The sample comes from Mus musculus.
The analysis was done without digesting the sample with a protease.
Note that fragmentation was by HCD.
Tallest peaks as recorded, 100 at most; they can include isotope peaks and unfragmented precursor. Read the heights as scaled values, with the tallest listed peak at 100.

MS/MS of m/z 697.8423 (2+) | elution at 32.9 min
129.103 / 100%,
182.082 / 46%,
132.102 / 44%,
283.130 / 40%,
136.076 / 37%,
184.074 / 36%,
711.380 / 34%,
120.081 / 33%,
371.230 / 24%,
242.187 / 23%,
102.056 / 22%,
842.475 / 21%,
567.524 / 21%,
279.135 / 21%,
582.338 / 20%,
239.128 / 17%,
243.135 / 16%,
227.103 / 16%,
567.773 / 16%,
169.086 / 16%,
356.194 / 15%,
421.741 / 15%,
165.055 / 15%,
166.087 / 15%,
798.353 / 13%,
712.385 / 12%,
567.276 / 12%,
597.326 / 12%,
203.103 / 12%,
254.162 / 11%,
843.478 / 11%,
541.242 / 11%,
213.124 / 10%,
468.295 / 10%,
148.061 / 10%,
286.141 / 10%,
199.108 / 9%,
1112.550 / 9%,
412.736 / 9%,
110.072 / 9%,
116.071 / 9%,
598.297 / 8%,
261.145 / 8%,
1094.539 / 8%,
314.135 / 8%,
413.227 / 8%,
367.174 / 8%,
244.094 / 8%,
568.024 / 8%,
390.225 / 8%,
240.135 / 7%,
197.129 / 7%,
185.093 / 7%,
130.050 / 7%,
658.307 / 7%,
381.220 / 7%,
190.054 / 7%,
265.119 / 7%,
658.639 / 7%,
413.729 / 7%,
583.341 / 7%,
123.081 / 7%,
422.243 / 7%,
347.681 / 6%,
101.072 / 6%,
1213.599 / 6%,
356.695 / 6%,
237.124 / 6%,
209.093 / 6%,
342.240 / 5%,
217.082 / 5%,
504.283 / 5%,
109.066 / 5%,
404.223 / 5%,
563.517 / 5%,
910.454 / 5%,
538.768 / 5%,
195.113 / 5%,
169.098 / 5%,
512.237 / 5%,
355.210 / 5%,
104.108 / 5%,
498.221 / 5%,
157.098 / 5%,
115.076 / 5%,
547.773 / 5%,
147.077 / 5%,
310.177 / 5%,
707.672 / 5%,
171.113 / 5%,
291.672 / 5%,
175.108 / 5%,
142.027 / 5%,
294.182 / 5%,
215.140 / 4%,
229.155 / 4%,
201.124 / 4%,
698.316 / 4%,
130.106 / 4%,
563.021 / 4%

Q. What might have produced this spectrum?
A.
- LKEPEPTDTTTY (prob. 0.99)

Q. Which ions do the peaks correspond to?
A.
182.082: y1
283.130: y2
136.076: imm. Y
371.230: b3
242.187: b2
102.056: imm. E
798.353: y7
597.326: b5
1112.550: b10
598.297: b11-H2O 2+
1094.539: b10-H2O
314.135: int. PTD
265.119: y2-H2O
1213.599: b11
910.454: b8
547.773: b10-H2O 2+

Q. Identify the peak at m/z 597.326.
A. The ion observed at m/z 597.326 is b5. It represents the first 5 residues (LKEPE), charge 1+.

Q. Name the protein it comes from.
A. NADH dehydrogenase [ubiquinone] flavoprotein 3, mitochondrial (Ndufv3, Q8BK30), residues 56 to 67.

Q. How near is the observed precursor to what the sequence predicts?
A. Calc. m/z 697.8379, error +6.3 ppm.

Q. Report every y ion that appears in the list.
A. y1, y2 and y7.